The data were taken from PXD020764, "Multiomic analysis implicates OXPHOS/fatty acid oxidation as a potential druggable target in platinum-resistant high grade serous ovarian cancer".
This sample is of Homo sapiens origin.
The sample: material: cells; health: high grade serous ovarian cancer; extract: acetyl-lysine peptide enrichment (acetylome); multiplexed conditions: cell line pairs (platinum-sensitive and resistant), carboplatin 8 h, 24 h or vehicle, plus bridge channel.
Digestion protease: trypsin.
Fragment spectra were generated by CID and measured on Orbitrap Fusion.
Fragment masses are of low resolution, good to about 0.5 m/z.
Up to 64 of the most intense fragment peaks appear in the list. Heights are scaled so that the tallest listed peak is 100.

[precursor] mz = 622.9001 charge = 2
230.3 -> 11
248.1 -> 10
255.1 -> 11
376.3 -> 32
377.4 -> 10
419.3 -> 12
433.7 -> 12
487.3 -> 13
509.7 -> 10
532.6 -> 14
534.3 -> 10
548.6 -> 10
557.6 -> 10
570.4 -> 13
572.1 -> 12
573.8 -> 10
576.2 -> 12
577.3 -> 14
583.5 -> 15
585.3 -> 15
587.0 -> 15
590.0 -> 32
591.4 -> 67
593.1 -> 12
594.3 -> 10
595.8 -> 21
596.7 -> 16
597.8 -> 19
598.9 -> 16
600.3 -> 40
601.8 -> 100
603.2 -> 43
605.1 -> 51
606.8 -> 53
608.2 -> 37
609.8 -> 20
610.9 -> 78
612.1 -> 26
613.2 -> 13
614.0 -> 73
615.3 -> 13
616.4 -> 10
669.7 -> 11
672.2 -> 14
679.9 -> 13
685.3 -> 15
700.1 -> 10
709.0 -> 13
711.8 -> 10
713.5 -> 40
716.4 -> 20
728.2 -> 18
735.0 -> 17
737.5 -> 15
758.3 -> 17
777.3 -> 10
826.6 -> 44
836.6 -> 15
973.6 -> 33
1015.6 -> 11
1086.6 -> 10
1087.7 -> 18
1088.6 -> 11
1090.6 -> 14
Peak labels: {"y3": 419.3, "y6": 758.3, "b2": 487.3, "b3": 600.3, "b4": 713.5, "b5": 826.6, "b6": 973.6, "y2-NH3": 255.1, "precursor-H2O++": 614.0}
Peptide call: [TMT6plex]-SK[Acetyl]LILFPR (0.99)
Theoretical neutral mass: 1243.7855 Da; Mass error: +0.1 ppm; Intensity explained: 20%; Bond coverage: 5 of 7; Measured neutral mass: 1243.786 Da; Order taken from the database: S1-K2, P7-R8